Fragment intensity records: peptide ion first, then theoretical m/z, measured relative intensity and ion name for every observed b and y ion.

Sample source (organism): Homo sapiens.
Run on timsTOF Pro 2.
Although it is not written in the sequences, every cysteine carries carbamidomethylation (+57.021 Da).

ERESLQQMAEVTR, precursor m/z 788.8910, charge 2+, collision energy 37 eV
276.17 45 y2
286.15 100 b2
375.24 48 y3
415.19 19 b3
615.31 84 b5
706.36 71 y6
834.41 31 y7
962.47 26 y8
1002.47 40 b8
1075.56 42 y9
1162.59 51 y10
1402.66 54 b12

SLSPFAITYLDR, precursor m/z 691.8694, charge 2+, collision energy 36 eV
288.16 16 b3
385.21 35 b4
403.23 40 y3
532.28 29 b5
566.29 99 y4
603.31 46 b6
667.34 100 y5
716.40 38 b7
780.43 35 y6
851.46 69 y7
998.53 34 y8
1095.58 83 y9
1182.62 81 y10

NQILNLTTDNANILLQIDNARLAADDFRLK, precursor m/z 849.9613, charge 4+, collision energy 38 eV
243.11 51 b2
356.19 12 b3
397.21 35 y6++
416.30 62 y3
469.28 58 b4
563.37 48 y4
583.32 37 b5
638.36 32 y11++
678.39 6 y5
696.40 42 b6
752.90 52 y13++
793.42 44 y6
809.44 62 y14++
864.46 30 y7
873.47 89 y15++
898.50 31 b8
930.01 47 y16++
986.55 22 y17++
1043.09 40 y18++
1048.58 31 y9
1100.12 100 y19++
1135.63 65 y20++
1231.67 53 b22++
1250.17 39 y22++
1300.69 38 y23++
1351.22 39 y24++

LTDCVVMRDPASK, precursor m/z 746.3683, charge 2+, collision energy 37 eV
402.23 100 y4
490.20 44 b4
517.26 44 y5
589.27 55 b5
804.40 28 y7
903.47 40 y8
1002.54 32 y9
1090.50 55 b9
1258.59 7 b11